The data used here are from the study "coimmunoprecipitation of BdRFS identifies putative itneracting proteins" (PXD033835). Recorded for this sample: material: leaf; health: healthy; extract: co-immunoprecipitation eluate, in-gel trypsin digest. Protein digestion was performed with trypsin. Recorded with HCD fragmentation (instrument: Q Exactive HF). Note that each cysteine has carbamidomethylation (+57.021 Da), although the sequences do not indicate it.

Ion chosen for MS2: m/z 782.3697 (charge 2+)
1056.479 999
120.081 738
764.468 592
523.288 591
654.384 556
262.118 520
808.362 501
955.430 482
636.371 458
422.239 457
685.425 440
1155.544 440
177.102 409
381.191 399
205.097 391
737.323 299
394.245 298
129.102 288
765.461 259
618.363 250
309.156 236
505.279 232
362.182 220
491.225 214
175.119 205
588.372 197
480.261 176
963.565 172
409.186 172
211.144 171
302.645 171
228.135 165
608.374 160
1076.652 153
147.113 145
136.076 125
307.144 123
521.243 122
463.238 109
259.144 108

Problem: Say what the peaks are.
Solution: 175.119 y1 +R, 737.323 y6, 808.362 y7 +A, 955.430 y8 +F, 1056.479 y9 +T, 1155.544 y10 +V, 205.097 b2 +GF, 262.118 b3 +G, 409.186 b4 +F, 177.102 a2, 381.191 a4, 120.081 immonium F

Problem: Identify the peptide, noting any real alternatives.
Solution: GFGFVTFASEQSMR
Estimated confidence: 99%
Not ruled out: n/a

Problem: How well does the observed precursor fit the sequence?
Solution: Since the calculated m/z is 782.3667, the error works out to +3.9 ppm.